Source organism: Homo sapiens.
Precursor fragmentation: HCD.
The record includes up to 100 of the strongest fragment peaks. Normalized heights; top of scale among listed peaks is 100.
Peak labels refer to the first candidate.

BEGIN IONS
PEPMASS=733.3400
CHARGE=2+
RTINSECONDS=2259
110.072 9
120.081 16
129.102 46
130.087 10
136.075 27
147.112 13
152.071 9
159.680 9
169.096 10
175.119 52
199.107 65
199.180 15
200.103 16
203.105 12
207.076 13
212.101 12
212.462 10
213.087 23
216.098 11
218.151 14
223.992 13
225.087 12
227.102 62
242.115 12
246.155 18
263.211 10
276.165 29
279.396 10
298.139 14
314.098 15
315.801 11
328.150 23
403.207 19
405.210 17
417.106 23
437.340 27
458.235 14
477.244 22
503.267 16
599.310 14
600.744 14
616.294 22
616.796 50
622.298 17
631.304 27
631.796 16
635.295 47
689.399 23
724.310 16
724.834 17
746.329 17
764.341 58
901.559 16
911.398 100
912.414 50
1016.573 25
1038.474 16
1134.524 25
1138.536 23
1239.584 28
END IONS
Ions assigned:
* 120.081 = F immonium
* 175.119 = y1+
* 199.107 = a2+
* 216.098 = internal TN
* 227.102 = b2+
* 276.165 = y2+
* 328.150 = b3+
* 405.210 = y3+
* 635.295 = y5+
* 724.834 = p-NH3++
* 746.329 = y6-H2O+
* 764.341 = y6+
* 1138.536 = y9+
* 1239.584 = y10+
Proposed sequence: PETNLFETEETR
Est. probability: 99%
Competing matches: none close
Modifications: none
Elemental formula: C62H96N16O25
Monoisotopic mass: 1464.6733 Da
Precursor mass error: -5.3 ppm
Cleavages seen: 7 of 11
Species: Homo sapiens
Residues whose order the peaks leave open: P1-E2, N4-F6, T8-E9